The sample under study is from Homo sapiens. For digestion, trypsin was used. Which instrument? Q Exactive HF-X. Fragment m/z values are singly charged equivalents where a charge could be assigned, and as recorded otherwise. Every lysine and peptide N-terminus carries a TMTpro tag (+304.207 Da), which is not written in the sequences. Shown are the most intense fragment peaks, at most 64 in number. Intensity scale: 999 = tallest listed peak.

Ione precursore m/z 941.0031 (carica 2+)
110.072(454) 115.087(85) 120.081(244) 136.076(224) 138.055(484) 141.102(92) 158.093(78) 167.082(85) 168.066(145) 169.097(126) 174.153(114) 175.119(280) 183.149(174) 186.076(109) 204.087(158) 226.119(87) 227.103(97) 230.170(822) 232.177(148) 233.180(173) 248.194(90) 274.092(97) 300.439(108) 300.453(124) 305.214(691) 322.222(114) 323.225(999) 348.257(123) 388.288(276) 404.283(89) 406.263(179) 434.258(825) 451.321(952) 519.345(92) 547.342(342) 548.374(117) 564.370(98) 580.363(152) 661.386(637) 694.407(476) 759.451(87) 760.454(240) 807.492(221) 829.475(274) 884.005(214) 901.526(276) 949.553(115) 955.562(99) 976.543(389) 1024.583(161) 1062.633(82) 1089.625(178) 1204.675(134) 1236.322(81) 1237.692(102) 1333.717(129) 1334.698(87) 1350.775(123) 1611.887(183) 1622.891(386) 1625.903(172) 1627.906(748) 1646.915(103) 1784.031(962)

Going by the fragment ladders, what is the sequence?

The 2+ precursor at m/z 941.0031 corresponds to a neutral mass of 1879.992 Da.

y ions read from the C-terminal end; the starting point is water plus a proton (19.018):
y1 451.321: +432.303 = K(+304.21)
y2 580.363: +129.042 = E
y3 694.407: +114.044 = N
y4 807.492: +113.085 = L/I
Last y ion to MH+: 1073.51 = a gap of unknown composition

Series: b; read from: N-terminus; start: a proton (1.007):
b1 434.258: +433.251 = E with the terminal +304.21
b2 547.342: +113.084 = L/I
b3 661.386: +114.044 = N
b4 760.454: +99.068 = V

From b 760.454, y 807.492 and the neutral mass: 314.06 = a gap of unknown composition

Reading, N- to C-terminus: ELNV(314.06 Da)LNEK (unresolved stretches are given as masses). Leu and Ile weigh the same, so both are written L.

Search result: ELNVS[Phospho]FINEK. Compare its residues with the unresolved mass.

Gap 314.06 -> S[Phospho]F (314.067)
Total: 1879.994 Da calculated, 1879.992 Da from the precursor.

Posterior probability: 99%
What each peak is: 451.321 -> y1, 580.363 -> y2, 694.407 -> y3, 807.492 -> y4, 434.258 -> b1, 547.342 -> b2, 661.386 -> b3, 760.454 -> b4, 829.475 -> b5-H3PO4, 976.543 -> b6-H3PO4, 1089.625 -> b7-H3PO4, 406.263 -> a1, 519.345 -> a2, 120.081 -> immonium F, 305.214 -> cleaved tag